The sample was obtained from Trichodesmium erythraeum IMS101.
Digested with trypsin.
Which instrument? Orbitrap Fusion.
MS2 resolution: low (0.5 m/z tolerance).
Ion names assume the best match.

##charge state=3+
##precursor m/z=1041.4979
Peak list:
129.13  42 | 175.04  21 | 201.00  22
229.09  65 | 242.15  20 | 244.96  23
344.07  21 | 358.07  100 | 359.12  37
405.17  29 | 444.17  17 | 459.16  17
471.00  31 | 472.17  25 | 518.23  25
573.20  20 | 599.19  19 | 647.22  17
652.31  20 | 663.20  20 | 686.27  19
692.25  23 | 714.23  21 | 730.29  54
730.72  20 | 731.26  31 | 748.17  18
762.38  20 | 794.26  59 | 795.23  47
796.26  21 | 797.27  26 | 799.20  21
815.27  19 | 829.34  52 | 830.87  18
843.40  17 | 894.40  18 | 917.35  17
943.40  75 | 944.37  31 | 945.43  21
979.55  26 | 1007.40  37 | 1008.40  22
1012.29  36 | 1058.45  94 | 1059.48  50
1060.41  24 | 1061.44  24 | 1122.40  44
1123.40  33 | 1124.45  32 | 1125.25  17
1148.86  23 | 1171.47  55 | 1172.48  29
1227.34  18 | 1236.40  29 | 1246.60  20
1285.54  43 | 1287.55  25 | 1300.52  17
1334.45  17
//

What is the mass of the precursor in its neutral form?
By the relation M = (m/z − 1.00728) × 3, M is 3121.472 Da.

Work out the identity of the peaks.
358.07 -> b3 | 1058.45 -> b19²⁺ | 229.09 -> b2 | 794.26 -> y6 | 1171.47 -> b10 | 1122.40 -> y9 | 1007.40 -> y8 | 1123.40 -> y9+i | 471.00 -> b4 | 405.17 -> y3 | 1172.48 -> b10+i | 518.23 -> y4 | 201.00 -> a2 | 1008.40 -> y8+i | 175.04 -> y1 | 599.19 -> b5 | 647.22 -> y5 | 843.40 -> b7

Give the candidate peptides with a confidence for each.
LDELKPFVDNQNSDSANLDNVM[Oxidation]ELMVR (highly likely, 95%)

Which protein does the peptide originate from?
glutamate synthase (ferredoxin) (Tery_0466, Q119A1), residues 283 to 309.

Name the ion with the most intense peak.
You are looking at b3 at m/z 358.07, which corresponds to the first 3 residues (LDE), charge 1+.

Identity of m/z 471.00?
Peak m/z 471.00 -> b4: the first 4 residues (LDEL), charge 1+.